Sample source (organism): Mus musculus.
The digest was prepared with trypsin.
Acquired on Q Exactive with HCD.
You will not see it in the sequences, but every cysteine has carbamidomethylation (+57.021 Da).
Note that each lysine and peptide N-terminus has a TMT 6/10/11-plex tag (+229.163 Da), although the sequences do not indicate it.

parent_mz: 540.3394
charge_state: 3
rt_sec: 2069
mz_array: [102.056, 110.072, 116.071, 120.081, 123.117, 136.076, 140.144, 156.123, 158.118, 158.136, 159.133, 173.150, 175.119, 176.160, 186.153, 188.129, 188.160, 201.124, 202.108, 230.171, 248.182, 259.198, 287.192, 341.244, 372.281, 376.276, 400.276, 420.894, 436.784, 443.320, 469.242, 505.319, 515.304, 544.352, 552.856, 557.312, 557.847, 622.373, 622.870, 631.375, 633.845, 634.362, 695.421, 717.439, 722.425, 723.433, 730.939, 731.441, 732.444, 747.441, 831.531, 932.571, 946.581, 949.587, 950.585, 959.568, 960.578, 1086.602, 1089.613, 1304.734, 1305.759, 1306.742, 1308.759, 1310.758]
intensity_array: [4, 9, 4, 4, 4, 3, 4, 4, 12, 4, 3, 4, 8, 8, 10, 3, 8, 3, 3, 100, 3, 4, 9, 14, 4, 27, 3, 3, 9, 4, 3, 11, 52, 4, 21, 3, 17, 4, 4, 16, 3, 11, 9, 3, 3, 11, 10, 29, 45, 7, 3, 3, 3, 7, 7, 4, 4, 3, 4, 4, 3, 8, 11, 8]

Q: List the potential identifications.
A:
1) GLDKLEEK (prob. 99%)

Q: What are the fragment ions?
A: whole tag at 230.171; b3 at 515.304; y1 at 376.276; y5 2+ at 552.856; b6 2+ at 557.847; y2 at 505.319; y3 at 634.362; b4 2+ at 436.784; b1 at 287.192; y4 at 747.441; b7 2+ iso1 at 622.870; a1 at 259.198; a2 at 372.281; b7 2+ at 622.373; immonium E at 102.056; b2 at 400.276

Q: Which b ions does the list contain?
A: b1, b2, b3, b4, b6 and b7.

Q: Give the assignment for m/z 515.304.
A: The ion b3 gives the peak at m/z 515.304; it corresponds to the first 3 residues (GLD), charge 1+.